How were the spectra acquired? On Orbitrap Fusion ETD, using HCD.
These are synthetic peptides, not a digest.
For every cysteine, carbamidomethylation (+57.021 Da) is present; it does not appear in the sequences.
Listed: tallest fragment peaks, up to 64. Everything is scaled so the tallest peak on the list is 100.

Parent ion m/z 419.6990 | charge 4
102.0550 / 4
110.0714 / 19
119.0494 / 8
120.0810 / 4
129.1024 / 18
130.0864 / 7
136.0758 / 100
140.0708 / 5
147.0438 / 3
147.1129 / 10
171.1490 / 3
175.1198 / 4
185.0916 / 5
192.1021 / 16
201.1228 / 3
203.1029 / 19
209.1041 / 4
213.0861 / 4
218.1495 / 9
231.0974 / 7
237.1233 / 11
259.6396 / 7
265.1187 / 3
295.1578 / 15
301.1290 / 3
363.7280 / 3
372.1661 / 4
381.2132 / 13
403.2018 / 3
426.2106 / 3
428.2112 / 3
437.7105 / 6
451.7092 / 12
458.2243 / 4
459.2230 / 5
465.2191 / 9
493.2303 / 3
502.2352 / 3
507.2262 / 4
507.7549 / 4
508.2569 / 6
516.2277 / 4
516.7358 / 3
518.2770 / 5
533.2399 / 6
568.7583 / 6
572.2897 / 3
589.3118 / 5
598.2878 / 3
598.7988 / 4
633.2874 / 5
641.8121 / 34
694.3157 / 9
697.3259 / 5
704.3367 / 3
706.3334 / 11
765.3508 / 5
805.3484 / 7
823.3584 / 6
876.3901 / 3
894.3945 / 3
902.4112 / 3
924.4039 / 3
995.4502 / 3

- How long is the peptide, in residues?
  The peptide has 14 residues.

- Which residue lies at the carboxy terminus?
  Lysine (K).

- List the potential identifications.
  YTESARYTDAHYAK
Est. probability: 99%

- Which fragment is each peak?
  imm(E): 102.0550
imm(H): 110.0714
y1-H2O: 129.1024
y1-NH3: 130.0864
imm(Y): 136.0758
y1: 147.1129
y2-NH3: 201.1228
internal TE-CO: 203.1029
internal AH: 209.1041
internal TE-H2O: 213.0861
y2: 218.1495
internal TE: 231.0974
a2: 237.1233
y4 2+: 259.6396
b2: 265.1187
y5 2+: 295.1578
internal HY: 301.1290
internal AHY: 372.1661
y3: 381.2132
y11 3+: 428.2112
y4: 518.2770
y5: 589.3118
y11 2+: 641.8121
y12-H2O 2+: 697.3259
y6: 704.3367
y12 2+: 706.3334